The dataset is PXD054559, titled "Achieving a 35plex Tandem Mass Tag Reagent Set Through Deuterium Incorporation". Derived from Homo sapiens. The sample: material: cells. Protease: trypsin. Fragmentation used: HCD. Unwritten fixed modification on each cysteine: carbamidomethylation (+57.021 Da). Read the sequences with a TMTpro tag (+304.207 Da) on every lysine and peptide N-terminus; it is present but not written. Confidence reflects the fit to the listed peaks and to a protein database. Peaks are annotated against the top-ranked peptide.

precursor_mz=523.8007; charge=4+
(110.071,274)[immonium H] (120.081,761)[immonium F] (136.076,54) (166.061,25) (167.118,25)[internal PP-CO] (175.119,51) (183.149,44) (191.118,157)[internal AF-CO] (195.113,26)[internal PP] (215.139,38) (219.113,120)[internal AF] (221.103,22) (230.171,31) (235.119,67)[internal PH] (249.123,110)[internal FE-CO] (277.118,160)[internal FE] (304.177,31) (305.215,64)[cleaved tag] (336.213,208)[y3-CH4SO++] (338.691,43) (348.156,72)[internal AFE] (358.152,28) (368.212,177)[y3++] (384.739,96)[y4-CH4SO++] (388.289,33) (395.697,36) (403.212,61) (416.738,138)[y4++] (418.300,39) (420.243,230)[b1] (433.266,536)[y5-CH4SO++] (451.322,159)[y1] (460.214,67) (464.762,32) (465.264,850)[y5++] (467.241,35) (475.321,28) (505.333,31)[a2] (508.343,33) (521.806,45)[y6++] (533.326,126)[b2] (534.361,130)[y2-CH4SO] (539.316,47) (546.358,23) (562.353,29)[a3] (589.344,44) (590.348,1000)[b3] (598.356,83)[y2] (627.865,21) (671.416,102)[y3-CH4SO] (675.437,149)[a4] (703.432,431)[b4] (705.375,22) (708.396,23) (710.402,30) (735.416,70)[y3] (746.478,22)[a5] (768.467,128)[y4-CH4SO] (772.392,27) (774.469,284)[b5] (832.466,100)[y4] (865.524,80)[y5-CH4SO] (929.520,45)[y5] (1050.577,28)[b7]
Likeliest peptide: DLGLAFEIPPHM[Oxidation]K (0.99)
Mods: oxidation on M12; Theoretical neutral mass: 2091.1684 Da; Mass error: +2.5 ppm; Matched intensity: 88%; Bond coverage: 11 of 12; Taxon: Homo sapiens; Order not fixed by the main ion series: F6-E7